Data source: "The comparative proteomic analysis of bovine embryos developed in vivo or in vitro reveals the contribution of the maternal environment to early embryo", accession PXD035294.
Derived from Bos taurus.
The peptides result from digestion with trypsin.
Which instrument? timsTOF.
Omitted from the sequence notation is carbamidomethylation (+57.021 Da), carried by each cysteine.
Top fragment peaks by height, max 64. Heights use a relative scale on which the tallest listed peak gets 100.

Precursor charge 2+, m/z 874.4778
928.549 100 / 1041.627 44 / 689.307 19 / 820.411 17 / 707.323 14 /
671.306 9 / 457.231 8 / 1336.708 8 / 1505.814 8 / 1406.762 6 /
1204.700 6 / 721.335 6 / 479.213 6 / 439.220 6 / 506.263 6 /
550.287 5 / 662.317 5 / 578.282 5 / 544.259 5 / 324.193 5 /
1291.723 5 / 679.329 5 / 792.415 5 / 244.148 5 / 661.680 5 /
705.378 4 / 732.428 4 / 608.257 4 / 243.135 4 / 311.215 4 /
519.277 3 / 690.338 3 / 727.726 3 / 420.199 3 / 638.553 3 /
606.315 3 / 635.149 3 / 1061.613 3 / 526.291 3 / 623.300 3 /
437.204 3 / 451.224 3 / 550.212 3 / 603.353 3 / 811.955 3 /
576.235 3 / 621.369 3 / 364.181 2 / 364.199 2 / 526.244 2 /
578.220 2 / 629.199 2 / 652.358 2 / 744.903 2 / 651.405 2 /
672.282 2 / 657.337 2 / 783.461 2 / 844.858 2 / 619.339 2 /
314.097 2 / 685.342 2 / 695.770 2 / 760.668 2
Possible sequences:
1. EIVDSYLPVILDMIK: 99%
Molecular formula: C81H134N16O24S | Mass error: -3.8 ppm | Explained intensity: 66% | Backbone bonds with an ion: 9 of 14 | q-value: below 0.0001 | Neutral mass: 1746.941 Da
Interpreted peaks:
928.549 100 "y8+" / 1041.627 44 "y9+" / 689.307 19 "b6-H2O+" / 820.411 17 "b7+" / 707.323 14 "b6+" /
671.306 9 "none" / 457.231 8 "b4+" / 1336.708 8 "none" / 1505.814 8 "y13+" / 1406.762 6 "y12+" /
1204.700 6 "y10+" / 721.335 6 "none" / 479.213 6 "int(DSYL)" / 439.220 6 "b4-H2O+" / 506.263 6 "y4+" /
550.287 5 "none" / 662.317 5 "none" / 578.282 5 "none" / 544.259 5 "b5+" / 324.193 5 "b3-H2O+" /
1291.723 5 "y11+" / 679.329 5 "a6+" / 792.415 5 "a7+" / 244.148 5 "none" / 661.680 5 "none" /
705.378 4 "none" / 732.428 4 "y6+" / 608.257 4 "none" / 243.135 4 "b2+" / 311.215 4 "none" /
519.277 3 "none" / 690.338 3 "none" / 727.726 3 "none" / 420.199 3 "none" / 638.553 3 "none" /
606.315 3 "none" / 635.149 3 "none" / 1061.613 3 "none" / 526.291 3 "none" / 623.300 3 "none" /
437.204 3 "none" / 451.224 3 "none" / 550.212 3 "none" / 603.353 3 "none" / 811.955 3 "none" /
576.235 3 "none" / 621.369 3 "none" / 364.181 2 "none" / 364.199 2 "none" / 526.244 2 "b5-H2O+" /
578.220 2 "none" / 629.199 2 "none" / 652.358 2 "none" / 744.903 2 "y13-NH3++" / 651.405 2 "none" /
672.282 2 "none" / 657.337 2 "none" / 783.461 2 "none" / 844.858 2 "none" / 619.339 2 "y5+" /
314.097 2 "none" / 685.342 2 "none" / 695.770 2 "none" / 760.668 2 "none"